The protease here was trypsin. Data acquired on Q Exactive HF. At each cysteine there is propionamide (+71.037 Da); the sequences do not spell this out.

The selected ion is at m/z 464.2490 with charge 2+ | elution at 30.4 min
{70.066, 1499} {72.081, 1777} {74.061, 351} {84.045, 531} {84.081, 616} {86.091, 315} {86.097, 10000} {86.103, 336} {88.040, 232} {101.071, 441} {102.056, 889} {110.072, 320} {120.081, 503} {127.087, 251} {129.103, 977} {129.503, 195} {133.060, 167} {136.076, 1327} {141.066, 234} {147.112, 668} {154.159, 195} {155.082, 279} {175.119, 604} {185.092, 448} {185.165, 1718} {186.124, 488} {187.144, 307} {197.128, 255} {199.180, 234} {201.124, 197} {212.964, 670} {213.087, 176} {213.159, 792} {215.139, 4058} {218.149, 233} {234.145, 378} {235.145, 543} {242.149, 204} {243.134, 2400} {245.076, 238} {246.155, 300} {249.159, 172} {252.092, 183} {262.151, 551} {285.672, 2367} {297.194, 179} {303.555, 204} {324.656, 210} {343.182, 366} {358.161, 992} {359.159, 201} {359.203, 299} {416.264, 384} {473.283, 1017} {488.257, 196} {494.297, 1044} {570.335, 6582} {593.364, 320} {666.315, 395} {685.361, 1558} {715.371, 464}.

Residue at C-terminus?
Arginine, written R.

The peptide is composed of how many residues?
It contains 9 residues.

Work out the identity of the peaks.
70.066: immonium P; 84.045: immonium E-H2O; 86.097: immonium L/I; 88.040: immonium D; 102.056: immonium E; 127.087: internal-PG-CO; 155.082: internal-PG; 175.119: y1; 185.092: internal-DP-CO; 213.087: internal-DP; 215.139: a2; 242.149: internal-GLA; 243.134: b2; 245.076: internal-ED; 246.155: y2; 285.672: y6++; 343.182: y7++; 358.161: b3; 416.264: y4; 473.283: y5; 570.335: y6; 685.361: y7

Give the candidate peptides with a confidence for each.
LEDPGGLAR, probability 0.99

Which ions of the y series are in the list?
y1, y2, y4, y5, y6 and y7.

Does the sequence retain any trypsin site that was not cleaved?
It has none.